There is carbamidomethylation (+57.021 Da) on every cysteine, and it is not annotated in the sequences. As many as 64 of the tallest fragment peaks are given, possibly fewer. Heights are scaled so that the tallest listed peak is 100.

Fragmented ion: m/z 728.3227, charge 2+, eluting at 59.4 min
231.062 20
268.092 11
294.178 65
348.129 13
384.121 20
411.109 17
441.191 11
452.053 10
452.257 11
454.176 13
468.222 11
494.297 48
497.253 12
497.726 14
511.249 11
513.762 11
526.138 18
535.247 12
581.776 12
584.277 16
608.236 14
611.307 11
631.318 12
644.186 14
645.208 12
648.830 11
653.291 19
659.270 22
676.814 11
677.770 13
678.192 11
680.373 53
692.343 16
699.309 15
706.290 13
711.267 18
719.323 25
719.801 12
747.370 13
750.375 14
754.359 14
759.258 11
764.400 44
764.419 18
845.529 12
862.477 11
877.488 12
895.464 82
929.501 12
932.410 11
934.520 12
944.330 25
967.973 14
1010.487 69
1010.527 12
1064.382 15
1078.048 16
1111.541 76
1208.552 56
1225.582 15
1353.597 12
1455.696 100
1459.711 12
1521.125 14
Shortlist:
* DDNTDTNWTVFK (confident, 99%)
Molecular formula: C63H90N16O24
Precursor error: -0.4 ppm
Intensity explained: 41%
Bond coverage: 7 of 11
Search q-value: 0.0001
Stretches of unproven order: T6-N7, T9-V10, F11-K12
Peak identities: b2 = 231.062; y2 = 294.178; y4 = 494.297; b6-NH3 = 645.208; y5 = 680.373; precursor-H2O^2+ = 719.323; precursor-NH3^2+ = 719.801; y7 = 895.464; b8-H2O = 944.330; y8 = 1010.487; y9 = 1111.541; y10-NH3 = 1208.552; y10 = 1225.582

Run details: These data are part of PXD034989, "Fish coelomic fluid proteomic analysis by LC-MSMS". For digestion, trypsin was used. Spectra from timsTOF Pro.